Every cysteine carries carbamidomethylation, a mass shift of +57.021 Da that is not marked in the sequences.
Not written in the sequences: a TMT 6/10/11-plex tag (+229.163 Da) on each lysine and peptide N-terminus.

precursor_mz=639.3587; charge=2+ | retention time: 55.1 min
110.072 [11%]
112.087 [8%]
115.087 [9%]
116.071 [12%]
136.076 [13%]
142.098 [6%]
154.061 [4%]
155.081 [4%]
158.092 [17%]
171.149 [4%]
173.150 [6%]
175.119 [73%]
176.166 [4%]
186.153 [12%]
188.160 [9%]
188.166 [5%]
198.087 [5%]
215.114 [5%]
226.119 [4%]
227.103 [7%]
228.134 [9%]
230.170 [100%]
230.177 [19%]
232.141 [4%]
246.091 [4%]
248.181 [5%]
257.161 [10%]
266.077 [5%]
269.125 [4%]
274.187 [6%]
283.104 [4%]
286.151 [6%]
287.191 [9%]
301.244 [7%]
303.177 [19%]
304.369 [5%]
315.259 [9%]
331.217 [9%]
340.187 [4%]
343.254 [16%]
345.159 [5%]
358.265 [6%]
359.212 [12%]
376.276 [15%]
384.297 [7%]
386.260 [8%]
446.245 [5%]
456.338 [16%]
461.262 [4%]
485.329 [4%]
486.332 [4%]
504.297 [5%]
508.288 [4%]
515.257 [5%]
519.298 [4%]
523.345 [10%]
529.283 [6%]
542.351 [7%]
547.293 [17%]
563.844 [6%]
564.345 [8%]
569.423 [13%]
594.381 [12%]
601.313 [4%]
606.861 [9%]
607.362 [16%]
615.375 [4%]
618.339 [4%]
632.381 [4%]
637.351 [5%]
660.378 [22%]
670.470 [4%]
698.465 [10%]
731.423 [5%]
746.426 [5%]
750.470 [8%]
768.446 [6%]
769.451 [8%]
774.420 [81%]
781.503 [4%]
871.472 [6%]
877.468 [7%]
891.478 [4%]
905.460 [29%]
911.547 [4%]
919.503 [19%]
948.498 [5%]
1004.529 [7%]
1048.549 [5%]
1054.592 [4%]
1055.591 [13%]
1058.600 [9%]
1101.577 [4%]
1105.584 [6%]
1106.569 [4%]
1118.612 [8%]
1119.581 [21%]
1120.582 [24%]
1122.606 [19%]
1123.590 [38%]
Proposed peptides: {"ESTLNMVVR": "very high, 99%"}
Modified residues: only the fixed ones
Molecular formula: C51[13C]4H97N14[15N]O17S
Monoisotopic mass: 1276.7012 Da
Protein match: Serine protease HTRA1 (HTRA1, Q92743)
Species: Homo sapiens
Observed mass: 1276.703 Da
Fragment assignments:
  112.087 immonium R-NH3
  158.092 y1-NH3
  175.119 y1
  230.170 intact tag
  257.161 y2-NH3
  274.187 y2
  331.217 a1
  345.159 int NMV
  359.212 b1
  446.245 b2
  504.297 y4
  519.298 a3
  529.283 b3-H2O
  547.293 b3
  601.313 y5-NH3
  618.339 y5
  632.381 a4
  660.378 b4
  731.423 y6
  746.426 a5
  774.420 b5
  877.468 a6
  905.460 b6
  919.503 y8
  1004.529 b7

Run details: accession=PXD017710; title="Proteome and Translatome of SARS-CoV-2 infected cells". Sample source (organism): Homo sapiens. Recorded for this sample: run type: fraction series; material: cells; fraction: 4. Proteolytic enzyme: trypsin. Which instrument and fragmentation? Q Exactive HF and HCD.